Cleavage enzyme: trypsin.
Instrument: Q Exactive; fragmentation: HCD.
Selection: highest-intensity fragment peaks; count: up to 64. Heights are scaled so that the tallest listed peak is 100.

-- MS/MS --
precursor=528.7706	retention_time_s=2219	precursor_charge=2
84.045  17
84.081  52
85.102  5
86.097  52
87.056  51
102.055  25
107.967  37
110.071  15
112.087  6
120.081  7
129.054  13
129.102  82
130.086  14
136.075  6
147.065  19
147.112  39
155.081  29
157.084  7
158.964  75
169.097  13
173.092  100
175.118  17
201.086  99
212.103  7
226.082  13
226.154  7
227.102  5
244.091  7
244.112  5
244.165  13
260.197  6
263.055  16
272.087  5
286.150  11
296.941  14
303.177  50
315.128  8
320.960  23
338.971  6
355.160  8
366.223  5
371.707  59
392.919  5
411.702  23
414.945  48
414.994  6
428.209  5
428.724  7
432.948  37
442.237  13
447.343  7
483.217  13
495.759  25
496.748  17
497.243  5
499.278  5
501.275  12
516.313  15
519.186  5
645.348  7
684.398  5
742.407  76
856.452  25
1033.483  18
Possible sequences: {"AENPEQQLK": 0.99}
Mass error: +1.8 ppm
Bond coverage: 6 of 8
Measured neutral mass: 1055.527 Da
Residues the ladder does not order: A1-E2
Peak assignments:
84.045: imm. E-H2O
84.081: imm. K-NH3
86.097: imm. L/I
87.056: imm. N
102.055: imm. E
129.102: y_1-H2O
130.086: y_1-NH3
147.112: y_1
173.092: a_2
201.086: b_2
260.197: y_2
315.128: b_3
355.160: internal PEQ
371.707: y_6^2+
428.724: y_7^2+
483.217: internal PEQQ
516.313: y_4
645.348: y_5
742.407: y_6
856.452: y_7